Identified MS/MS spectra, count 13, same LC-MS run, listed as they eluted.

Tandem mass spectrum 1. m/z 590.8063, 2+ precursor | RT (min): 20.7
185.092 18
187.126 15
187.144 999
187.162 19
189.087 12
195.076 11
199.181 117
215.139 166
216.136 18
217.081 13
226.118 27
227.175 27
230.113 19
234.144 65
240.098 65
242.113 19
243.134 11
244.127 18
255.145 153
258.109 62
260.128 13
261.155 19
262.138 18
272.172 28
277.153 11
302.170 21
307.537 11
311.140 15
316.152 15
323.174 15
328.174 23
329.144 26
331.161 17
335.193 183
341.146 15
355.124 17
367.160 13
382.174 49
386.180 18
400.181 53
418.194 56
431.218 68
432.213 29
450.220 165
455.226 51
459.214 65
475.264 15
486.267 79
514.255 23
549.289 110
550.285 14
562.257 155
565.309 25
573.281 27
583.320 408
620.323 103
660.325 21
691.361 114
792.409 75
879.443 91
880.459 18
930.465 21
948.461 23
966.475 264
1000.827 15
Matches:
* TLSSTAAVDTSK (99%)
PTMs: none
Explained intensity: 58%
Backbone bonds with an ion: 9 of 11
Residues whose order the peaks leave open: T1-L2, S11-K12
Matched peaks:
* 187.144 = a2
* 966.475 = y10
* 335.193 = y3
* 215.139 = b2
* 450.220 = y4
* 691.361 = y7
* 549.289 = y5
* 620.323 = y6
* 879.443 = y9
* 792.409 = y8
* 431.218 = y9-H2O(2+)
* 234.144 = y2
* 432.213 = y4-H2O
* 226.118 = internal TAA-H2O
* 948.461 = y10-H2O
* 302.170 = b3
* 216.136 = y2-H2O
* 244.127 = internal TAA
* 331.161 = internal STAA
* 316.152 = internal VDT
* 217.081 = internal DT
* 189.087 = internal ST

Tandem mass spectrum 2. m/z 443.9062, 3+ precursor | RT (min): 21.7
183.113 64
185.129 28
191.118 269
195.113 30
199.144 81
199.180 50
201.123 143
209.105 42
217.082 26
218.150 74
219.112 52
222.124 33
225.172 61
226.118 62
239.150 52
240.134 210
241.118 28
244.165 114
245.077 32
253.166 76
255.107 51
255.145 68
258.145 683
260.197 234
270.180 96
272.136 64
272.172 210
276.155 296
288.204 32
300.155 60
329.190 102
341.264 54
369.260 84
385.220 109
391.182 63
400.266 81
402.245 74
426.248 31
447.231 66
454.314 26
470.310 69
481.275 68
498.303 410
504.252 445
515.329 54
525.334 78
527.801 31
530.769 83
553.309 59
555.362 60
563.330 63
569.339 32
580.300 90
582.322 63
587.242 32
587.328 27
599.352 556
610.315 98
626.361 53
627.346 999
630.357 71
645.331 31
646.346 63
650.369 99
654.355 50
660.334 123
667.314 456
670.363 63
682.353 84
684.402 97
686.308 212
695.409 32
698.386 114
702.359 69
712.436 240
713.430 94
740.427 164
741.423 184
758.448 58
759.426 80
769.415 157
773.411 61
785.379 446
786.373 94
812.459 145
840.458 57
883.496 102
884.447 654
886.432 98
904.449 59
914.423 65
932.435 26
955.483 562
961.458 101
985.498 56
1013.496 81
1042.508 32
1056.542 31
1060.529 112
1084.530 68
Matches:
* VAVVVRDEADEK (90%)
PTMs: none
Explained intensity: 12%
Backbone bonds with an ion: 5 of 11
Residues whose order the peaks leave open: V1-A2, V5-A9, E11-K12
Matched peaks:
* 258.145 = y2-H2O
* 276.155 = y2
* 1060.529 = y9
* 961.458 = y8
* 270.180 = b3
* 580.300 = y10(2+)
* 530.769 = y9(2+)
* 391.182 = y3
* 1042.508 = y9-H2O
Probably co-isolated: DLRPAESYKPR (3+), giving y2 272.172, b3 385.220, y3 400.266, b5 553.309, y4 563.330, b6 682.353

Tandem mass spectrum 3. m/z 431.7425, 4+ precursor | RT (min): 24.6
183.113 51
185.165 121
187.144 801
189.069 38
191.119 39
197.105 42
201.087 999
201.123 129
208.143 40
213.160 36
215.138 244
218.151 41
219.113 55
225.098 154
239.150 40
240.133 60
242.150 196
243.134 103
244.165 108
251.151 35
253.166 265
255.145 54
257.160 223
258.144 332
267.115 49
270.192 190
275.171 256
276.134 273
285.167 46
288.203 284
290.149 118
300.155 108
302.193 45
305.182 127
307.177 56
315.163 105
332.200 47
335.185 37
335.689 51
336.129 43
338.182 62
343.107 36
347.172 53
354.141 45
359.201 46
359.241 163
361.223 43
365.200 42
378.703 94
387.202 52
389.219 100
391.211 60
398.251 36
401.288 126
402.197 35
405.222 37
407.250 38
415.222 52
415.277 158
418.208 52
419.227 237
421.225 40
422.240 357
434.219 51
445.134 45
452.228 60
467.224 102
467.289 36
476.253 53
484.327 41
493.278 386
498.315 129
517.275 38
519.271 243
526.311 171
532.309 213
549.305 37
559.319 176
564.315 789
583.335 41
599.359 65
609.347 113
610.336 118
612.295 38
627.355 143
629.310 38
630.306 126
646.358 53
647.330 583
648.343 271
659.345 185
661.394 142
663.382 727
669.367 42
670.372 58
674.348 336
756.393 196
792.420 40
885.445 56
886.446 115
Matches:
* LRQQTVLESHINSAK (99%)
PTMs: none
Explained intensity: 21%
Backbone bonds with an ion: 11 of 14
Residues whose order the peaks leave open: L1-R2, V6-L7, A14-K15
Matched peaks:
* 258.144 = y5-NH3(2+)
* 253.166 = b2-NH3
* 419.227 = y4
* 532.309 = y5
* 756.393 = y7
* 270.192 = b2
* 526.311 = b4
* 627.355 = b5
* 498.315 = a4
* 201.123 = y2-NH3
* 305.182 = y3
* 610.336 = b5-NH3
* 609.347 = b5-H2O
* 378.703 = y7(2+)
* 599.359 = a5
* 885.445 = y8
* 255.145 = b4-NH3(2+)
* 434.219 = y8-H2O(2+)
* 669.367 = y6
* 218.151 = y2
* 191.119 = b3-NH3(2+)
* 335.185 = y6(2+)
* 549.305 = y10(2+)
* 398.251 = b3
* 402.197 = y4-NH3

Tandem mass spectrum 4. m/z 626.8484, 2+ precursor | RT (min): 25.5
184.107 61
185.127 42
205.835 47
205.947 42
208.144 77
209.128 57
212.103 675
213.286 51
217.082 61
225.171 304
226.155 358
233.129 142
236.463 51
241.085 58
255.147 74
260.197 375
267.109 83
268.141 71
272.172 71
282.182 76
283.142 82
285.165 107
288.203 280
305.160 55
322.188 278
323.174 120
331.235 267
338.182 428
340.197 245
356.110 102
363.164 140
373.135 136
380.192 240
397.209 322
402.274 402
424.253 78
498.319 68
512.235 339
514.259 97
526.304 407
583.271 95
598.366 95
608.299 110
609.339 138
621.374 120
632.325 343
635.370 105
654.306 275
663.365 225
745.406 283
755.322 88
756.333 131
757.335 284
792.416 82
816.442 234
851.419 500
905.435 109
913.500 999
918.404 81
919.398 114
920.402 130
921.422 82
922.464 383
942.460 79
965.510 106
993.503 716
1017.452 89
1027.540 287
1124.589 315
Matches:
* KPNPAIDDAALK (99%)
PTMs: none
Explained intensity: 64%
Backbone bonds with an ion: 9 of 11
Residues whose order the peaks leave open: L11-K12
Matched peaks:
* 913.500 = y9
* 993.503 = b10
* 212.103 = internal PN
* 851.419 = b8
* 402.274 = y4
* 922.464 = b9
* 260.197 = y2
* 226.155 = b2
* 632.325 = y6
* 512.235 = internal PAIDD
* 397.209 = internal PAID
* 1124.589 = y11
* 1027.540 = y10
* 745.406 = y7
* 322.188 = b3-H2O
* 331.235 = y3
* 340.197 = b3
* 380.192 = internal PNPA
* 816.442 = y8
* 373.135 = internal DDAA
* 323.174 = b3-NH3
* 621.374 = b6
* 905.435 = b9-NH3
* 965.510 = a10
* 583.271 = internal PAIDDA
* 283.142 = internal NPA
* 208.144 = b2-H2O
* 282.182 = internal PAI
* 184.107 = internal PN-CO
* 209.128 = b2-NH3
* 185.127 = internal AI

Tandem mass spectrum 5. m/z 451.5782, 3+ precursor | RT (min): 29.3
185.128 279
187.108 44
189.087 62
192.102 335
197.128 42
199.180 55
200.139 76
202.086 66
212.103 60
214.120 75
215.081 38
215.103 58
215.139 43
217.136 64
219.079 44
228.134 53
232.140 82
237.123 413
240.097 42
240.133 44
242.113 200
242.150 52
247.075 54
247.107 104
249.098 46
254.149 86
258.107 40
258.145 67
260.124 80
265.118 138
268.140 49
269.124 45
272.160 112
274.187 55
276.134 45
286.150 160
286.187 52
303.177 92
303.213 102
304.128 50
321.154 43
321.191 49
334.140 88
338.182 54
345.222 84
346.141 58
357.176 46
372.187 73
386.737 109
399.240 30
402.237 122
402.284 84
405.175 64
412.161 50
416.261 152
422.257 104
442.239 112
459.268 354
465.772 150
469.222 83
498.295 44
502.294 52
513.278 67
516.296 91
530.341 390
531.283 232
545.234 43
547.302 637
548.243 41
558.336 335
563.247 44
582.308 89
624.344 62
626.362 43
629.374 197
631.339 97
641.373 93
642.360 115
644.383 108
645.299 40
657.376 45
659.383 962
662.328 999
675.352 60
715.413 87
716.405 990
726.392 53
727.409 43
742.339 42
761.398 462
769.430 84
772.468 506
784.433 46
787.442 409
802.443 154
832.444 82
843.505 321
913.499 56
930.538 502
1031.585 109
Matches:
* GTYTSAIEQVRK (99%)
PTMs: none
Explained intensity: 30%
Backbone bonds with an ion: 8 of 11
Residues whose order the peaks leave open: G1-Y3, R11-K12
Matched peaks:
* 659.383 = y5
* 772.468 = y6
* 930.538 = y8
* 530.341 = y4
* 843.505 = y7
* 242.113 = internal TSA-H2O
* 465.772 = y8(2+)
* 642.360 = y5-NH3
* 1031.585 = y9
* 386.737 = y6(2+)
* 422.257 = y7(2+)
* 303.213 = y2
* 641.373 = y5-H2O
* 516.296 = y9(2+)
* 402.284 = y3
* 260.124 = internal TSA
* 513.278 = internal EQVR
* 405.175 = b4-H2O
* 286.187 = y2-NH3
* 304.128 = b3-H2O
* 321.191 = y5-H2O(2+)
* 357.176 = internal EQV
* 563.247 = b6-H2O
Probably co-isolated: LASAVNIGR (2+), giving b2 185.128, y2 232.140, b3 272.160, y3 345.222, y4 459.268, y5 558.336, y6 629.374, y7 716.405, y8 787.442

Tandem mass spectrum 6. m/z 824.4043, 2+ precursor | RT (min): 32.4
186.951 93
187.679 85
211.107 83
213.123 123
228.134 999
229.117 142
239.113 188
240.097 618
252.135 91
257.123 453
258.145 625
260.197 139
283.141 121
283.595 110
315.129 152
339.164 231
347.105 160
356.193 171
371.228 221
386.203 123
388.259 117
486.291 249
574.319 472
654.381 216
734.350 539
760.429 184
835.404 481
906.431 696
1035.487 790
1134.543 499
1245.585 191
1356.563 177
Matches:
* SAVQQVEATC(+57.02)GEQLK (99%)
PTMs: carbamidomethylation on C10
Explained intensity: 74%
Backbone bonds with an ion: 10 of 14
Residues whose order the peaks leave open: S1-V3, G11-E12, L14-K15
Matched peaks:
* 228.134 = internal VQ
* 1035.487 = y9
* 906.431 = y8
* 258.145 = b3
* 734.350 = y6
* 1134.543 = y10
* 835.404 = y7
* 574.319 = y5
* 257.123 = internal QQ
* 371.228 = y3-NH3
* 1245.585 = y11-NH3
* 356.193 = internal VQQ
* 347.105 = internal C(+57.02)GE
* 315.129 = internal GEQ
* 229.117 = internal VE
* 260.197 = y2
* 386.203 = b4
* 388.259 = y3
* 211.107 = internal VE-H2O

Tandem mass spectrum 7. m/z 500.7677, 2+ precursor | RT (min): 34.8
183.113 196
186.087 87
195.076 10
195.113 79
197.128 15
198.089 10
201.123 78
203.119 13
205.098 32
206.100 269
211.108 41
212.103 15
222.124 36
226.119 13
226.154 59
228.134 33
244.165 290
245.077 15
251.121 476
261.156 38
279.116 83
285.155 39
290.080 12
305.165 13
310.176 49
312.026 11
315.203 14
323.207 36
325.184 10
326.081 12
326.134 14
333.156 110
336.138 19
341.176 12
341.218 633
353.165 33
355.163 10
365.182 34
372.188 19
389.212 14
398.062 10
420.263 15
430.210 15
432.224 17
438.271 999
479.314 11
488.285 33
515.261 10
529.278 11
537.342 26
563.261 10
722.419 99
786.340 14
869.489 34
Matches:
* MFGQVPPPK (99%)
PTMs: none
Explained intensity: 75%
Backbone bonds with an ion: 7 of 8
Residues whose order the peaks leave open: P8-K9
Matched peaks:
* 438.271 = y4
* 341.218 = y3
* 251.121 = a2
* 244.165 = y2
* 333.156 = internal FGQ
* 722.419 = y7
* 186.087 = internal GQ
* 279.116 = b2
* 195.113 = internal PP
* 226.154 = y2-H2O
* 285.155 = internal GQV
* 323.207 = y3-H2O
* 869.489 = y8
* 228.134 = internal QV
* 205.098 = internal FG
* 537.342 = y5
* 336.138 = b3
* 432.224 = internal FGQV
* 420.263 = y4-H2O
* 197.128 = internal VP
* 563.261 = b5
* 325.184 = internal QVP

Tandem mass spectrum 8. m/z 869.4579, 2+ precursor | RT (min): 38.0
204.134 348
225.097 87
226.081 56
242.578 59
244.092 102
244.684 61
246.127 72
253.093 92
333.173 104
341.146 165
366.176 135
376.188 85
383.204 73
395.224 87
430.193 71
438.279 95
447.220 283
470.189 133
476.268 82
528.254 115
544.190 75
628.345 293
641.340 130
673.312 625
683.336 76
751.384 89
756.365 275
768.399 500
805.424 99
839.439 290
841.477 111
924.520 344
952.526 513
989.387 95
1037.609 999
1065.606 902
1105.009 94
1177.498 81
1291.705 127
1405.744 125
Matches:
* RLPQASDAILPENEGK (90%)
PTMs: none
Explained intensity: 70%
Backbone bonds with an ion: 7 of 15
Residues whose order the peaks leave open: R1-D7, P11-E12, G15-K16
Matched peaks:
* 1037.609 = a10
* 1065.606 = b10
* 673.312 = y6
* 952.526 = b9
* 768.399 = b7
* 204.134 = y2
* 924.520 = a9
* 839.439 = b8
* 447.220 = y4
* 341.146 = internal PEN
* 470.189 = internal PENE
* 1291.705 = b12
* 1405.744 = b13
* 333.173 = y3
* 244.092 = internal EN
* 430.193 = y4-NH3
* 226.081 = internal EN-H2O

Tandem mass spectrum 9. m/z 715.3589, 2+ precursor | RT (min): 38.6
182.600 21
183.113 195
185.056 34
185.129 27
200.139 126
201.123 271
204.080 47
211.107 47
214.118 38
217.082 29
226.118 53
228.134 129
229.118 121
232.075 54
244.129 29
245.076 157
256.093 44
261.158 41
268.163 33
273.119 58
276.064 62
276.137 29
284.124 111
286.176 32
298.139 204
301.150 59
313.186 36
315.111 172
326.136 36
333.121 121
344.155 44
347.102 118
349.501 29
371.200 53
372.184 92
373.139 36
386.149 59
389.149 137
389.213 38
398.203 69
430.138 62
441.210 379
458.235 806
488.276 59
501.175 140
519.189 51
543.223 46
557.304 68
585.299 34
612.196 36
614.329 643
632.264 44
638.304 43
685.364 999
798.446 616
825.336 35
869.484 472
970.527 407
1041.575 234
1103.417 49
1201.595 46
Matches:
* LDC(+57.02)ATAIAGVPADR (99%)
PTMs: carbamidomethylation on C3
Explained intensity: 77%
Backbone bonds with an ion: 9 of 13
Residues whose order the peaks leave open: L1-D2, P11-R14
Matched peaks:
* 685.364 = y7
* 458.235 = y4
* 614.329 = y6
* 798.446 = y8
* 869.484 = y9
* 970.527 = y10
* 441.210 = y4-NH3
* 201.123 = a2
* 1041.575 = y11
* 315.111 = internal C(+57.02)AT-H2O
* 389.149 = b3
* 228.134 = internal AGV
* 333.121 = internal C(+57.02)AT
* 229.118 = b2
* 347.102 = internal DC(+57.02)A
* 284.124 = internal PAD
* 557.304 = y5
* 276.064 = internal DC(+57.02)
* 273.119 = y2-NH3
* 232.075 = internal C(+57.02)A
* 226.118 = internal ATA-H2O
* 211.107 = b2-H2O
* 204.080 = internal C(+57.02)A-CO
* 543.223 = b5-H2O
* 1201.595 = y12
* 344.155 = y3-NH3
* 632.264 = b6
* 313.186 = internal AIAG
* 268.163 = internal VPA
* 286.176 = internal TAI
* 244.129 = internal ATA
* 185.129 = internal AI

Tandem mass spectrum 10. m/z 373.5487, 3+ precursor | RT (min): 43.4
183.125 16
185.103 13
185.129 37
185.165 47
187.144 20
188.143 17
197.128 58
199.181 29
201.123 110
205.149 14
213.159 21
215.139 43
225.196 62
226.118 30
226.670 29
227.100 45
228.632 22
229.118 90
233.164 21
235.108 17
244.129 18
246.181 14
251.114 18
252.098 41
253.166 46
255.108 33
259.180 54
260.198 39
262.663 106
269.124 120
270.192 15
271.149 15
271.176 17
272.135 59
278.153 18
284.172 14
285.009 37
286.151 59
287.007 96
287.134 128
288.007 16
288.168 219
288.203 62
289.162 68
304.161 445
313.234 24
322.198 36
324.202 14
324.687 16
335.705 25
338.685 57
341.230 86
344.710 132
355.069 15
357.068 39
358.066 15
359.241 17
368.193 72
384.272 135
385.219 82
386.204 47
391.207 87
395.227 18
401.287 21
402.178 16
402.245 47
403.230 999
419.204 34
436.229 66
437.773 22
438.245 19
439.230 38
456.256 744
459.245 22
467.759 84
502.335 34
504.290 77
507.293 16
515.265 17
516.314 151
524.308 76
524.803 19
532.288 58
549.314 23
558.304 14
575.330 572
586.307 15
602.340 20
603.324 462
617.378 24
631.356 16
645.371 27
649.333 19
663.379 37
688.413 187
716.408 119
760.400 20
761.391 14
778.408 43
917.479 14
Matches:
* AIRDFLVER (99%)
PTMs: none
Explained intensity: 65%
Backbone bonds with an ion: 6 of 8
Residues whose order the peaks leave open: A1-I2, E8-R9
Matched peaks:
* 403.230 = y3
* 456.256 = b4
* 575.330 = a5
* 603.324 = b5
* 304.161 = y2
* 688.413 = a6
* 516.314 = y4
* 287.134 = y2-NH3
* 716.408 = b6
* 201.123 = internal VE-CO
* 229.118 = internal VE
* 341.230 = b3
* 467.759 = y7(2+)
* 385.219 = y3-H2O
* 286.151 = y2-H2O
* 272.135 = internal RD
* 532.288 = internal IRDF
* 386.204 = y3-NH3
* 185.165 = internal LV-CO
* 778.408 = y6
* 439.230 = b4-NH3
* 185.129 = b2
* 663.379 = y5
* 419.204 = internal RDF
* 645.371 = y5-H2O
* 313.234 = a3
* 228.632 = b4(2+)
* 459.245 = y7-NH3(2+)
* 213.159 = internal LV
* 760.400 = y6-H2O
* 438.245 = b4-H2O
* 270.192 = internal IR
* 324.202 = b3-NH3
* 917.479 = y7-NH3

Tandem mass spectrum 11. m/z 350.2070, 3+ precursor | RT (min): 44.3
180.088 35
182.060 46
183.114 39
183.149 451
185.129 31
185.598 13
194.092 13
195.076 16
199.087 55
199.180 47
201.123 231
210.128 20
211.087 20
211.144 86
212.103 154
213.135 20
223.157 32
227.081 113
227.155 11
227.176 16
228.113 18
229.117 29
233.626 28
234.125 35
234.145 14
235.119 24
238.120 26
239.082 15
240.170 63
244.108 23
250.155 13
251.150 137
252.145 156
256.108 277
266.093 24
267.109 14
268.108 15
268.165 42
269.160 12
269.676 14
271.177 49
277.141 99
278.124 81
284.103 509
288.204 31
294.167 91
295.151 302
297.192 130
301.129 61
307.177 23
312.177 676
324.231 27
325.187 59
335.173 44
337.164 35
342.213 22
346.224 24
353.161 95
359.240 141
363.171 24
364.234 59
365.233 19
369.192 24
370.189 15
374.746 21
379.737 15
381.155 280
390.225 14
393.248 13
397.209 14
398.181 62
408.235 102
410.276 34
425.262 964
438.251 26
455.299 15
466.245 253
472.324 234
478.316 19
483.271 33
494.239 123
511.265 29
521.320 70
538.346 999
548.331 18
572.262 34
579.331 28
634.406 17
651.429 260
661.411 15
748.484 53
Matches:
* WGGPILIHR (99%)
PTMs: none
Explained intensity: 56%
Backbone bonds with an ion: 6 of 8
Residues whose order the peaks leave open: W1-G2, H8-R9
Matched peaks:
* 538.346 = y4
* 425.262 = y3
* 312.177 = y2
* 183.149 = internal PI-CO
* 295.151 = y2-NH3
* 651.429 = y5
* 212.103 = internal GGP
* 251.150 = internal IH
* 408.235 = y3-NH3
* 294.167 = y2-H2O
* 211.144 = internal PI
* 521.320 = y4-NH3
* 398.181 = b4
* 301.129 = b3
* 364.234 = internal LIH
* 325.187 = internal GGPI
* 748.484 = y6
* 199.180 = internal IL-CO
* 268.165 = internal GPI
* 483.271 = a5
* 223.157 = internal IH-CO
* 511.265 = b5
* 244.108 = b2
* 374.746 = y6(2+)
* 213.135 = y3(2+)
* 634.406 = y5-NH3
* 227.176 = internal IL
* 370.189 = a4
* 269.676 = y4(2+)

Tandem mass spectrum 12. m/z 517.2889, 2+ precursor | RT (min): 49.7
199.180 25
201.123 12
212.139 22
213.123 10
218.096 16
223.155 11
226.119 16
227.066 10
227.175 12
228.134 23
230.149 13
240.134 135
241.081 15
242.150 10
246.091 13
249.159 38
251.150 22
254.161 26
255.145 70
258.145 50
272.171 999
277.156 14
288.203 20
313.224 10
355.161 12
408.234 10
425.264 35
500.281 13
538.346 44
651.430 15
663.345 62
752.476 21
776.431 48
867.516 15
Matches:
* GSILYLDPR (99%)
PTMs: none
Explained intensity: 81%
Backbone bonds with an ion: 4 of 8
Residues whose order the peaks leave open: G1-I3, L6-D7, P8-R9
Matched peaks:
* 272.171 = y2
* 240.134 = b3-H2O
* 255.145 = y2-NH3
* 663.345 = y5
* 258.145 = b3
* 776.431 = y6
* 249.159 = internal LY-CO
* 254.161 = y2-H2O
* 199.180 = internal IL-CO
* 277.156 = internal LY
* 500.281 = y4
* 230.149 = a3
* 227.175 = internal IL
* 201.123 = internal SI

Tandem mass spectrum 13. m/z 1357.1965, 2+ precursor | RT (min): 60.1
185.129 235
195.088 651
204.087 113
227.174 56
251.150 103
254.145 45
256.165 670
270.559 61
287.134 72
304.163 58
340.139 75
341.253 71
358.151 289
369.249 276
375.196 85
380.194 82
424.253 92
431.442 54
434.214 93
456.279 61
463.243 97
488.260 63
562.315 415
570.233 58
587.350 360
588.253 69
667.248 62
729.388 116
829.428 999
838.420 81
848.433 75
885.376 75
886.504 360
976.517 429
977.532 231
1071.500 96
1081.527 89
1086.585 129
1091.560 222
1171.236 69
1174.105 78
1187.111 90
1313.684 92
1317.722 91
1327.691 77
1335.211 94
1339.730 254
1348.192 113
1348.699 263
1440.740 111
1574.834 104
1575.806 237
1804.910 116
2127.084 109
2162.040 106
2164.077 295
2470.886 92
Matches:
* LAAILQETTDAESQRAEAVEVLAER (90%)
PTMs: none
Explained intensity: 41%
Backbone bonds with an ion: 10 of 24
Residues whose order the peaks leave open: L1-A2, L5-D10, A11-E12, S13-R15, A16-E17, A18-E20, V21-L22, E24-R25
Matched peaks:
* 829.428 = y15(2+)
* 256.165 = b3
* 587.350 = y5
* 886.504 = y8
* 369.249 = b4
* 1348.699 = precursor-NH3(2+)
* 185.129 = b2
* 1086.585 = y10
* 729.388 = y13(2+)
* 1348.192 = precursor-H2O(2+)
* 1440.740 = y13-NH3
* 375.196 = y3
* 287.134 = y2-NH3
* 341.253 = a4
* 304.163 = y2
* 227.174 = internal IL

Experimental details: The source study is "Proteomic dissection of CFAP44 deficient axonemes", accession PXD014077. The biological material was derived from Leishmania mexicana MHOM/GT/2001/U1103. Recorded for this sample: strain: MHOM/GT/2001/U1103 Cas9 T7; material: flagellar skeletons (axonemes) of promastigotes; genotype: parental (Cas9 T7); extract: detergent- and salt-insoluble flagellar skeleton fraction. Digested with trypsin. The spectra come from Q Exactive, and fragmentation was by HCD.